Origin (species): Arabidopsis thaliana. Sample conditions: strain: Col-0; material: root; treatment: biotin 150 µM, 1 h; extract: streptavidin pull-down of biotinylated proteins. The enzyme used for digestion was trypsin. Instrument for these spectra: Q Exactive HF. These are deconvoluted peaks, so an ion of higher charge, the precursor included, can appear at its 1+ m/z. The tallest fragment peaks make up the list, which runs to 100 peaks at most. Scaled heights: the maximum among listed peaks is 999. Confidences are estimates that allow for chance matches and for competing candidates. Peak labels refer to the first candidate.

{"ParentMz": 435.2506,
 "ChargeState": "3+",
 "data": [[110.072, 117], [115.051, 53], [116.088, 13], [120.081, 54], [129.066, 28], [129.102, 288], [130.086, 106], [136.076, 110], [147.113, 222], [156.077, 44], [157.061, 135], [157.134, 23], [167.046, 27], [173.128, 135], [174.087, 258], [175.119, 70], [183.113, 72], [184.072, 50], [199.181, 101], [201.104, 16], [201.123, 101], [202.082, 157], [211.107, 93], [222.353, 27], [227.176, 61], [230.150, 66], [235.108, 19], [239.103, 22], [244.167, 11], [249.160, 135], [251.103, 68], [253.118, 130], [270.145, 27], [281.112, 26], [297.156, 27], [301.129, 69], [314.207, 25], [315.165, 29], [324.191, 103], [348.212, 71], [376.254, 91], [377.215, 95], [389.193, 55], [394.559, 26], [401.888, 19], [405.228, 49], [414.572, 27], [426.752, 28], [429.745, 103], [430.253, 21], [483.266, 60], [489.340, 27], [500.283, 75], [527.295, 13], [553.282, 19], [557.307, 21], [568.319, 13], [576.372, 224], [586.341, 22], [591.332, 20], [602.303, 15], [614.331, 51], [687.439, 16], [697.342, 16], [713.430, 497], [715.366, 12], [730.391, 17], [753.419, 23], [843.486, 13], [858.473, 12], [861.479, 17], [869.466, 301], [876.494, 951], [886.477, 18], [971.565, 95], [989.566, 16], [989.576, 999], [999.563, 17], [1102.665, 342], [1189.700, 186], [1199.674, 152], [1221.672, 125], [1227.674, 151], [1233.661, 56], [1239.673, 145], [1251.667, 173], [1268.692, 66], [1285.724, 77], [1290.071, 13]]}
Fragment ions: y8 at 989.576, y7 at 876.494, y6 at 713.430, y9 at 1102.665, y1-H2O at 129.102, a2 at 174.087, y5 at 576.372, y1 at 147.113, y10 at 1189.700, b2 at 202.082, SL-CO internal at 173.128, imm(H) at 110.072, imm(Y) at 136.076, y1-NH3 at 130.086, y7-H2O++ at 429.745, LI-CO internal at 199.181, SL internal at 201.123, y8-H2O at 971.565, y3 at 376.254, SL-H2O internal at 183.113, y6-H2O++ at 348.212, YH internal at 301.129, TK internal at 230.150, LI internal at 227.176, b2-H2O at 184.072, b3 at 315.165, b3-H2O at 297.156, y4 at 489.340, SLI internal at 314.207, y10-H2O++ at 586.341, LIYH internal at 527.295
Call: NSLIYHSITKK [99%]
Molecular formula: C59H98N16O17; Theoretical neutral mass: 1302.7296 Da; Precursor neutral mass: 1302.730 Da; Residues whose order the peaks leave open: T9-K10